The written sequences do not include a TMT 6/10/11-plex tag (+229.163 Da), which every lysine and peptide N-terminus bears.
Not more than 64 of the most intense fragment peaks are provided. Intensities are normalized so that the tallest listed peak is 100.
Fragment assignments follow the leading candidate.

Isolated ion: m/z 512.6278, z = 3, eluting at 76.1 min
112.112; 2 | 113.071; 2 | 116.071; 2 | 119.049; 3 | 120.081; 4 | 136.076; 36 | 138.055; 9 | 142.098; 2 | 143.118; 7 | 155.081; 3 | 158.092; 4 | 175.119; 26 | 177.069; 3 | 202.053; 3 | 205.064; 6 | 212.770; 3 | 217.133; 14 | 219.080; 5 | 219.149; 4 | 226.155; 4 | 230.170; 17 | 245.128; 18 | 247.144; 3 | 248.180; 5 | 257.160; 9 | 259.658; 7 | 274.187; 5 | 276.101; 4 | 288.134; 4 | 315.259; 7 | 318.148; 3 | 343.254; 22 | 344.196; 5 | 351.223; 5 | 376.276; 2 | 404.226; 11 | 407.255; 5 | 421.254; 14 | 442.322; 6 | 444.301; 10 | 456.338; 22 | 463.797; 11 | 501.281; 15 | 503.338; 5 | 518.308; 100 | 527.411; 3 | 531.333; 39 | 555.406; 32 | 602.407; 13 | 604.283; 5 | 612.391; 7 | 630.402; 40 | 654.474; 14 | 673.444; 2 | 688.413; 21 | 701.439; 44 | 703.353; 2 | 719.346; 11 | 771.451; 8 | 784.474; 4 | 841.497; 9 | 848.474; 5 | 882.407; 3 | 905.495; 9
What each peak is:
* 175.119 = y_1 +R
* 274.187 = y_2 +V
* 421.254 = y_3 +F
* 518.308 = y_4 +P
* 259.658 = y_4 2+
* 688.413 = y_6 +GI
* 343.254 = b_1 +L
* 444.301 = b_2 +T
* 531.333 = b_3 +S
* 630.402 = b_4 +V
* 701.439 = b_5 +A
* 848.474 = b_6 +M(ox)
* 905.495 = b_7 +G
* 158.092 = y_1-NH3
* 257.160 = y_2-NH3
* 404.226 = y_3-NH3
* 501.281 = y_4-NH3
* 771.451 = y_7-CH4SO
* 612.391 = b_4-H2O
* 784.474 = b_6-CH4SO
* 841.497 = b_7-CH4SO
* 315.259 = a_1
* 503.338 = a_3
* 602.407 = a_4
* 673.444 = a_5
* 177.069 = internal M(ox)G-CO
* 205.064 = internal M(ox)G
* 217.133 = internal PF-CO
* 219.080 = internal AM(ox)
* 219.149 = internal FV-CO
* 245.128 = internal PF
* 247.144 = internal FV
* 276.101 = internal AM(ox)G
* 318.148 = internal VAM(ox)
* 344.196 = internal PFV
* 120.081 = imm(F)
* 230.170 = whole tag
Top hit: LTSVAM(ox)GIPFVR (high)
Molecular formula: C67[13C]4H119N16[15N]O18S
Calculated mass: 1534.8744 Da
Precursor error: -8.4 ppm
Explained intensity: 72%
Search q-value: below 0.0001
Protein: Trifunctional enzyme subunit alpha, mitochondrial (HADHA, F6TVY8)
Position in protein: 274-285
Taxon: Equus caballus
Observed mass: 1534.862 Da

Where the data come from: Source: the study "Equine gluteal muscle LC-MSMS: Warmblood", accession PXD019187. Sample organism: Equus caballus. Experimental condition: strain: Warmblood; material: gluteus medius muscle; mixed groups: myofibrillar myopathy and control horses in one TMT10 set; extract: RIPA buffer protein extract, tryptic peptides. Protease: trypsin. Instrument of acquisition: Q Exactive HF.